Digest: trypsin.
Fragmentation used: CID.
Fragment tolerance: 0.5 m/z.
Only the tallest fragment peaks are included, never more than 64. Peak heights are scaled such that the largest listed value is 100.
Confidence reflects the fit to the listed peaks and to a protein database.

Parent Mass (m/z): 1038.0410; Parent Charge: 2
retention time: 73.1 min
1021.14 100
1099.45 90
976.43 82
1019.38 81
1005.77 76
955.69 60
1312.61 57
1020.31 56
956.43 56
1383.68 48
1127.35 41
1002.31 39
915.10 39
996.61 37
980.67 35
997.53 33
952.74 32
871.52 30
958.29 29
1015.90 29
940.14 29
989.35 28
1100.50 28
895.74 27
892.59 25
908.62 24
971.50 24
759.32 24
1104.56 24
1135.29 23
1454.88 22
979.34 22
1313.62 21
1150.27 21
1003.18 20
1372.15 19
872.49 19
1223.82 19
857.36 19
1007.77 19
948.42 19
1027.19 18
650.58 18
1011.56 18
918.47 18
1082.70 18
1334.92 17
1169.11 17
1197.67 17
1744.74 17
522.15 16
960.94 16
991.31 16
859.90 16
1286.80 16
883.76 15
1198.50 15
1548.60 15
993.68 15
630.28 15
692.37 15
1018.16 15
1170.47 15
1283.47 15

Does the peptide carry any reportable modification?
Nope.

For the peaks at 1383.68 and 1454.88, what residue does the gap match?
With a residue mass of 71.04, alanine (A) matches the gap of 71.20.

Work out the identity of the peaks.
{"630.28": "y6", "759.32": "y7", "971.50": "y9", "1099.45": "y10", "1312.61": "y12", "1383.68": "y13", "1454.88": "y14", "859.90": "y16++", "952.74": "y18++", "976.43": "b10", "1104.56": "b11", "1744.74": "b17", "958.29": "b10-H2O", "948.42": "a10", "692.37": "b7 or y13++", "1100.50": "y10 M+1", "1313.62": "y12 M+1"}

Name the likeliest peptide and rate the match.
VAGEYTAANVQVLEALDGVR
Conf.: very strong